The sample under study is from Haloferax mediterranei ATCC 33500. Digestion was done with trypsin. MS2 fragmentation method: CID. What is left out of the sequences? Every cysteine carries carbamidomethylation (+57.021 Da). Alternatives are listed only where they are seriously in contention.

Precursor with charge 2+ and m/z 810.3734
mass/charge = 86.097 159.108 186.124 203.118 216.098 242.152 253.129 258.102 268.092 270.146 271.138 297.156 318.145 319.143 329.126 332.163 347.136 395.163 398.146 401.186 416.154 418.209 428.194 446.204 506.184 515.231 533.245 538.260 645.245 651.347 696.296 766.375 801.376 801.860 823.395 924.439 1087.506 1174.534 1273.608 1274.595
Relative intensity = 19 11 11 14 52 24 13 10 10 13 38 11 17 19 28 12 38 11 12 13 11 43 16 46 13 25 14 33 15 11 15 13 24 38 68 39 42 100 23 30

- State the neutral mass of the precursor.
  1618.732 Da. Working: subtract the proton mass 1.00728 from the m/z, then multiply by 2.

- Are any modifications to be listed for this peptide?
  No, there is none to report.

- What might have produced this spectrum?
  AGSMVSYTGDISFER
Match confidence: firm

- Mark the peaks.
  86.10 (immonium L/I), 216.10 (b3), 318.15 (int(SMV)), 319.14 (a4), 329.13 (b4-H2O), 347.14 (b4), 418.21 (a5), 428.19 (b5-H2O), 446.20 (b5), 515.23 (b6-H2O), 533.25 (b6), 538.26 (y4), 651.35 (y5), 696.30 (b7), 766.38 (y6), 801.38 (p-H2O 2+), 801.86 (p-NH3 2+), 823.40 (y7), 924.44 (y8), 1087.51 (y9), 1174.53 (y10), 1273.61 (y11)

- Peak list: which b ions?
  b3, b4, b5, b6 and b7.

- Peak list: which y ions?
  y4, y5, y6, y7, y8, y9, y10 and y11.

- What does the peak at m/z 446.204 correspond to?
  m/z 446.204 is assigned as b5, that is, the first 5 residues (AGSMV), charge 1+.

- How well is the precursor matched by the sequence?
  The deviation from the calculated m/z of 810.3721 is +1.6 ppm.